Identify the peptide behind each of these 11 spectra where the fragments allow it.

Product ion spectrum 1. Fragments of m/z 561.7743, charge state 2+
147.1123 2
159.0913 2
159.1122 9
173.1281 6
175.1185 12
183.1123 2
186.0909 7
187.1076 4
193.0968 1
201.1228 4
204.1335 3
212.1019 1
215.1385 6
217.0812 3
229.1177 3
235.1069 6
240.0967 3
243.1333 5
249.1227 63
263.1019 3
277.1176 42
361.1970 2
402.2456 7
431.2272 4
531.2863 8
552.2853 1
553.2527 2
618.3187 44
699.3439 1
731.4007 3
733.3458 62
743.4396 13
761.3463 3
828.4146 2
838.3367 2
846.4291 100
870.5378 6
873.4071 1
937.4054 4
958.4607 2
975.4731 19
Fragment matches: y1 175.1185, internal LD-CO 201.1228, internal EL-CO 215.1385, internal SE 217.0812, internal LD 229.1177, internal EL 243.1333, a2 249.1227, b2 277.1176, y3 402.2456, y4 531.2863, y5 618.3187, y6 733.3458, y7-H2O 828.4146, y7 846.4291, y8 975.4731
Sequence: FELDSEQVR
Posterior probability: 99%
Close rivals: none in contention

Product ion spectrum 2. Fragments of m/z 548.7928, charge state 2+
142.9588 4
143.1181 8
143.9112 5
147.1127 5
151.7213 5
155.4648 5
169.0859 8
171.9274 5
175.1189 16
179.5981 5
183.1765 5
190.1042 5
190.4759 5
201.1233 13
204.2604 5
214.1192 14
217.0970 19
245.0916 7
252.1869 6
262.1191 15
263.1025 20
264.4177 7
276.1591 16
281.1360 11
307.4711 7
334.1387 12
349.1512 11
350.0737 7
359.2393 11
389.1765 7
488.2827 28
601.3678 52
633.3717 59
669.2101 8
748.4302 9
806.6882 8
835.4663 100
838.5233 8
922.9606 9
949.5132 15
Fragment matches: y1 175.1189, b2-NH3 245.0916, b2 262.1191, b3 349.1512, y3 359.2393, y4 488.2827, y5 601.3678, y6 748.4302, y7 835.4663, y8 949.5132
Sequence: FNSFLEALR
Posterior probability: 99%
Close rivals: none in contention

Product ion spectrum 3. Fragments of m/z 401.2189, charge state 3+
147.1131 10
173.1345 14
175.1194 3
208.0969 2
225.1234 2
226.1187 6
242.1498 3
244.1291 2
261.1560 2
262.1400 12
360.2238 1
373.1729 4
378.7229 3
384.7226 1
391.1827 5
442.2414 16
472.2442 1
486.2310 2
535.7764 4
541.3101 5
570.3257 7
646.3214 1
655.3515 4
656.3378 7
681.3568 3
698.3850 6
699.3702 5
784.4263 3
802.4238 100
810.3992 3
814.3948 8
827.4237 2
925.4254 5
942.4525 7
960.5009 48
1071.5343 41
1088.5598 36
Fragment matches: y1 147.1131, b2-NH3 225.1234, b2 242.1498, y10-NH3(2+) 472.2442, y7-NH3 698.3850, y8-H2O 784.4263, y8 802.4238, y10 960.5009
Sequence: QIASSSPSLSPK
Posterior probability: 25%
Close rivals: NGKPITSEDIK (5%); something else (70%)
The fragments do not clearly separate these candidates.

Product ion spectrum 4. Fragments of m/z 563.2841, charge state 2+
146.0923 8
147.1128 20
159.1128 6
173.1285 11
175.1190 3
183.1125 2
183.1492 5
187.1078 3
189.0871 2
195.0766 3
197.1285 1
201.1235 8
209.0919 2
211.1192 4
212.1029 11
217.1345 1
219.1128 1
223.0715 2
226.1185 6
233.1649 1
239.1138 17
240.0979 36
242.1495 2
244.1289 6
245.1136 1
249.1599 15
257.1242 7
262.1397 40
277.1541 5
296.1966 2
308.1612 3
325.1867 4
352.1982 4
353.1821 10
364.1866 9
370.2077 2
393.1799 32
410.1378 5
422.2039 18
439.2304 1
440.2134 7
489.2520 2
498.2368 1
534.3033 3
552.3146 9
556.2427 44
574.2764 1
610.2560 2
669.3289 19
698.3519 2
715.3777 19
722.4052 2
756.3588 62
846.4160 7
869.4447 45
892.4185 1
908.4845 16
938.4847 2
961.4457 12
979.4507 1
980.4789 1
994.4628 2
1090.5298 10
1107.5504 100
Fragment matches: y1 147.1128, internal LS-CO 173.1285, internal LS-H2O 183.1125, internal LS 201.1235, b2-H2O 239.1138, b2-NH3 240.0979, internal QL 242.1495, y2-H2O 244.1289, y2-NH3 245.1136, internal LY-CO 249.1599, b2 257.1242, y2 262.1397, internal LY 277.1541, b3-H2O 352.1982, b3-NH3 353.1821, internal SLY 364.1866, b3 370.2077, y3 393.1799, internal YMD 410.1378, b4-H2O 439.2304, b4-NH3 440.2134, b5-H2O 552.3146, y4 556.2427, y5 669.3289, b6-H2O 715.3777, y6 756.3588, b7-H2O 846.4160, y7 869.4447, b8-H2O 961.4457, b8 979.4507, y8-NH3 980.4789
Sequence: QQLSLYMDK
Posterior probability: 99%
Close rivals: none in contention

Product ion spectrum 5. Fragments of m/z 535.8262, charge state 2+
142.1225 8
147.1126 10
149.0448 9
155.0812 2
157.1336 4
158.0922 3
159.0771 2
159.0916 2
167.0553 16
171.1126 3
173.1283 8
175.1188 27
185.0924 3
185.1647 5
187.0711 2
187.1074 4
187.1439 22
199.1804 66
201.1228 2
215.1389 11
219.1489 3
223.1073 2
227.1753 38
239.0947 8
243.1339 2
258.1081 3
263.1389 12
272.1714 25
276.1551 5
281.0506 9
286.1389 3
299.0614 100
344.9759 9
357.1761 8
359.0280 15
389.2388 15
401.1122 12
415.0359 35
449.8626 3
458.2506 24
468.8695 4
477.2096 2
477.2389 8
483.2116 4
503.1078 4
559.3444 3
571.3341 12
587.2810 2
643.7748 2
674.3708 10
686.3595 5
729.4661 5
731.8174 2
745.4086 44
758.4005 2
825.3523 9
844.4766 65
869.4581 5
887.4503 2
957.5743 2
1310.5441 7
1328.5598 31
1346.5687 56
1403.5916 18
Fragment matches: y1 147.1126, a2 199.1804, b2 227.1753, internal ADA 258.1081, y2 276.1551, internal VAD 286.1389, internal VADA 357.1761, y3 389.2388, y5 559.3444, y6 674.3708, y7 745.4086, y8 844.4766
Sequence: LLVADAVIEK
Posterior probability: 99%
Close rivals: none in contention

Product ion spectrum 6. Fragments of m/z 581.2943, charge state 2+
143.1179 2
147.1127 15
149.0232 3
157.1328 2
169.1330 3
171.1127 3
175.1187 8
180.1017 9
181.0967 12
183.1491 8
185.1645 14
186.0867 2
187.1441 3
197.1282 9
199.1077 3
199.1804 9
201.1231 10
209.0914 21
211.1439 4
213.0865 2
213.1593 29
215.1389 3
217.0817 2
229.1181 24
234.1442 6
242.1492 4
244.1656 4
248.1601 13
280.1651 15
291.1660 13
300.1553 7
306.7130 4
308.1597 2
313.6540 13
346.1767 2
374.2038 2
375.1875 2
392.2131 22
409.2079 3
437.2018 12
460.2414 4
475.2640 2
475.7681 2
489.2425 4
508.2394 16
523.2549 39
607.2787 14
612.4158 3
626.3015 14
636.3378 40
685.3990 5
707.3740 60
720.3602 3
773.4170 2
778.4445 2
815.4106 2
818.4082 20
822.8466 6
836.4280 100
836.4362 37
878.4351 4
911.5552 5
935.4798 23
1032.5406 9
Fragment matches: y1 147.1127, internal PV-CO 169.1330, internal PV 197.1282, a2 199.1077, internal VE-CO 201.1231, b2-H2O 209.0914, internal VE 229.1181, y2 234.1442, y3 291.1660, internal VEA 300.1553, b3-H2O 308.1597, internal IMT 346.1767, y4-H2O 374.2038, y4-NH3 375.1875, y4 392.2131, b4-H2O 437.2018, b5-H2O 508.2394, y5 523.2549, y6 636.3378, y7 707.3740, y8-H2O 818.4082, y9 935.4798, y10 1032.5406
Sequence: EPVEAIMTGSK
Posterior probability: 99%
Close rivals: none in contention

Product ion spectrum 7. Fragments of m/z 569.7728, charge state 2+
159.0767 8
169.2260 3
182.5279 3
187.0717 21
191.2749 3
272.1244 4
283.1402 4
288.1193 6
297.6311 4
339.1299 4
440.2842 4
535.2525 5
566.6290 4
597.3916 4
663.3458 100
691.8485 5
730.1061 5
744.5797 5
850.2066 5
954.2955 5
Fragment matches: a2 159.0767, b2 187.0717, internal PGGA 283.1402, b3 288.1193, y7 663.3458
Sequence: GETSTPGGAYAK
Posterior probability: 90%
Close rivals: none in contention

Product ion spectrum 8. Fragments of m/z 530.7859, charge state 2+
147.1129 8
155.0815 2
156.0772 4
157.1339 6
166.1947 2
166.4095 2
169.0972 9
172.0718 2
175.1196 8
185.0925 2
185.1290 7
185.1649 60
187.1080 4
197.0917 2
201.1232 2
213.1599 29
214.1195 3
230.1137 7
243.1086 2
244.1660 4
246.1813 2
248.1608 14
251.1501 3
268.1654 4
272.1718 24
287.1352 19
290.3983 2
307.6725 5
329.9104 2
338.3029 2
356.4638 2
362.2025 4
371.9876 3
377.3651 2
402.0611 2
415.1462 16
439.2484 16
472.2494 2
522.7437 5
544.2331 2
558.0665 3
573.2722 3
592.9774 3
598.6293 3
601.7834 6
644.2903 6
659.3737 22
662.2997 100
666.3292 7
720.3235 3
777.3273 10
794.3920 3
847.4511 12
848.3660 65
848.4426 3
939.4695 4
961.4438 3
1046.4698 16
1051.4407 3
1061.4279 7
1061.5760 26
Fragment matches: y1 147.1129, b2-NH3 197.0917, b2 214.1195, y2 248.1608, y3 362.2025, y9-H2O(2+) 472.2494, y6 659.3737, y8 847.4511
Sequence: VNTSPSINTK
Posterior probability: 90%
Close rivals: none in contention

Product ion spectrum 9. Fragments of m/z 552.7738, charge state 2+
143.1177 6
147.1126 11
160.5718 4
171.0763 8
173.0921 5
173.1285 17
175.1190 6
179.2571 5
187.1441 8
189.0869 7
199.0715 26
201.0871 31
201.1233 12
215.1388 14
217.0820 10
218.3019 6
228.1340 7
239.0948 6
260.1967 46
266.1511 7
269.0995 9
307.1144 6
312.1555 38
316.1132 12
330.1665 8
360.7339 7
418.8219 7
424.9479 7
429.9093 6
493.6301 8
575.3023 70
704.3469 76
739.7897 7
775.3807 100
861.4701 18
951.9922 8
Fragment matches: y1 147.1126, internal AE-CO 173.0921, internal SL-CO 173.1285, a2 189.0869, b2-H2O 199.0715, internal AE 201.0871, internal SL 201.1233, b2 217.0820, y2 260.1967, b3-H2O 312.1555, internal AED 316.1132, b3 330.1665, y5 575.3023, y6 704.3469, y7 775.3807
Sequence: ESLAEAEDIK
Posterior probability: 99%
Close rivals: none in contention

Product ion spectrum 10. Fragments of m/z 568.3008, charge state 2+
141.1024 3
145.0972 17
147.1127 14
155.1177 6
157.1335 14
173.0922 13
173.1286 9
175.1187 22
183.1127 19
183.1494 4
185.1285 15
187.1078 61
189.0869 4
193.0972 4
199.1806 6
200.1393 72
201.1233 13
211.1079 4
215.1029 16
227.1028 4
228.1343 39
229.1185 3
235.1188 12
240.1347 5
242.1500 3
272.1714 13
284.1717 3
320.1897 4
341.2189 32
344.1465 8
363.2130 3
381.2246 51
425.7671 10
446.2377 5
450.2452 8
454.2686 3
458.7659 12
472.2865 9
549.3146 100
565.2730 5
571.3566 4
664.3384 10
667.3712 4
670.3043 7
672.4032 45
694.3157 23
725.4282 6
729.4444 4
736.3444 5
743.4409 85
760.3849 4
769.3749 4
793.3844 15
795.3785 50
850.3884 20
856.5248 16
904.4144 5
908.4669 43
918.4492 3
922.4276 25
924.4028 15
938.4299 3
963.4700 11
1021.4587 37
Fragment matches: y1 147.1127, a2 200.1393, b2-NH3 211.1079, b2 228.1343, y2 284.1717, b3 341.2189, y3-H2O 363.2130, y3 381.2246, y5 549.3146, y6 664.3384, y7 795.3785, y8 908.4669
Sequence: NLLMDPAPHK
Posterior probability: 99%
Close rivals: none in contention

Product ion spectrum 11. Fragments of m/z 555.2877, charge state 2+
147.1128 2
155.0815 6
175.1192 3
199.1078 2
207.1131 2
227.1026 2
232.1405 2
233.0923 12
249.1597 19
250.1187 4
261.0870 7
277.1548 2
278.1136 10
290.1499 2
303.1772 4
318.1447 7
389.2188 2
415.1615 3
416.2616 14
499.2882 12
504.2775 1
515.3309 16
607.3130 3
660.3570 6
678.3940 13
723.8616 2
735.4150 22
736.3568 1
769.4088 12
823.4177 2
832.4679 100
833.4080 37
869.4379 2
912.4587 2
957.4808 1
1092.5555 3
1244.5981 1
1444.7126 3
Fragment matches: internal PG 155.0815, y1 175.1192, y2 232.1405, a2 250.1187, b2-NH3 261.0870, b2 278.1136, y3 303.1772, internal PGY 318.1447, b4-NH3 415.1615, y4 416.2616, y5 515.3309, y6 678.3940, y7 735.4150, y8 832.4679
Sequence: YNPGYVLAGR
Posterior probability: 90%
Close rivals: none in contention

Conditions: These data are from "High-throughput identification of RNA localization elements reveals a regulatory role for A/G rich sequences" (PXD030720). Sample source (organism): Mus musculus. Enzyme used for proteolysis: trypsin. Instrument for these spectra: Q Exactive HF. Note that fragments of known charge are reported as if singly charged.